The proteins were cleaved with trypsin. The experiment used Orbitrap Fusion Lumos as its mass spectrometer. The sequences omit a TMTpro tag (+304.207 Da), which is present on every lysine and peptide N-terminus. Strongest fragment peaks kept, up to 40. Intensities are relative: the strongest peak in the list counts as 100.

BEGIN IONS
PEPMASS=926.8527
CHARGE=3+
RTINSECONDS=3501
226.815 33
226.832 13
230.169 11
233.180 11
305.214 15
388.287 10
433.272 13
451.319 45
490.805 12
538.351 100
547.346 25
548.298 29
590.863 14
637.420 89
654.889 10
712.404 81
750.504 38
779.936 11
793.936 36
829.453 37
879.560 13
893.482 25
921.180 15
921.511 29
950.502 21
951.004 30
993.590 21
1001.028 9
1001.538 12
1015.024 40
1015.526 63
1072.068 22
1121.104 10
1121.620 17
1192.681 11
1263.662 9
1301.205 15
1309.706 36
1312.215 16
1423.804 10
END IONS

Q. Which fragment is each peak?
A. 451.319 is y(1) +K | 538.351 is y(2) +S | 637.420 is y(3) +V | 750.504 is y(4) +I | 993.590 is y(6) +NE | 1192.681 is y(8) +AQ | 433.272 is b(1) +Q | 548.298 is b(2) +D | 490.805 is b(3)²⁺ +K | 547.346 is b(4)²⁺ +I | 590.863 is b(5)²⁺ +S | 654.889 is b(6)²⁺ +Q | 1423.804 is b(7) +D | 712.404 is b(7)²⁺ | 793.936 is b(8)²⁺ +Y | 829.453 is b(9)²⁺ +A | 893.482 is b(10)²⁺ +Q | 950.502 is b(11)²⁺ +N | 1015.024 is b(12)²⁺ +E | 1121.104 is b(14)²⁺ +IV | 921.180 is precursor-NH3³⁺ | 305.214 is whole tag | 921.511 is precursor-NH3³⁺ isotope | 951.004 is b(11)²⁺ isotope | 1015.526 is b(12)²⁺ isotope

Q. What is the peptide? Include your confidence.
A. QDKISQDYAQNEIVSK (99%)

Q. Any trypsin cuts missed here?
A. 1 (after K3).